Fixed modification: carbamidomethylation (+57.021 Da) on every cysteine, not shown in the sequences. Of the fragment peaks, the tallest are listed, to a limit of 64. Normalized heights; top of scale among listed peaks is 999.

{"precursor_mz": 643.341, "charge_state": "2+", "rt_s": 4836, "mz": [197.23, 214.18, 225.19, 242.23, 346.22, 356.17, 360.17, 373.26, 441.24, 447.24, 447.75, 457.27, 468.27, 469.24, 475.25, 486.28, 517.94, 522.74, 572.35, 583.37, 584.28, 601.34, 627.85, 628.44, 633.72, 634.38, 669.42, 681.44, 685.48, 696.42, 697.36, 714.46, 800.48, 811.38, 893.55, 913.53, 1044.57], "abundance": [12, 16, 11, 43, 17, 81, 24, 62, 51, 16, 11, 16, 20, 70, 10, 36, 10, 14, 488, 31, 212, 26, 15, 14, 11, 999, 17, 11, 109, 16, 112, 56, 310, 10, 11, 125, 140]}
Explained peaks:
  346.22 y3 +AQK
  475.25 y4 +E
  572.35 y5 +P
  685.48 y6 +I
  800.48 y7 +D
  913.53 y8 +I
  1044.57 y9 +M
  242.23 b2 +QL
  373.26 b3 +M
  486.28 b4 +I
  601.34 b5 +D
  714.46 b6 +I
  225.19 b2-NH3
  356.17 b3-NH3
  469.24 b4-NH3
  583.37 b5-H2O
  584.28 b5-NH3
  696.42 b6-H2O
  697.36 b6-NH3
  634.38 parent-H2O²⁺
Putative IDs:
#1 QLMIDIPEAQK, probability 99%
Mods: none
Elemental formula: C56H96N14O18S
Share of listed intensity explained: 91%
Taxon: Prymnesium parvum

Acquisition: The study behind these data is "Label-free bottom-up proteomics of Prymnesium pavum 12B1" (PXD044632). The sample originates from Prymnesium parvum. Bottom-up label-free proteomics of the haptophyte alga Prymnesium parvum strain 12B1, aimed at finding tryptic peptides that confirm expression of the putative giant PKZILLA polyketide synthase proteins. One cell pellet was digested and injected three times as technical replicates. The sample: strain: 12B1; material: lyophilized cell pellet; extract: tryptic peptides (urea/SDS lysate). The digest was prepared with trypsin. Spectra from Orbitrap Fusion, fragmentation method CID. Fragment masses are of low resolution, good to about 0.5 m/z.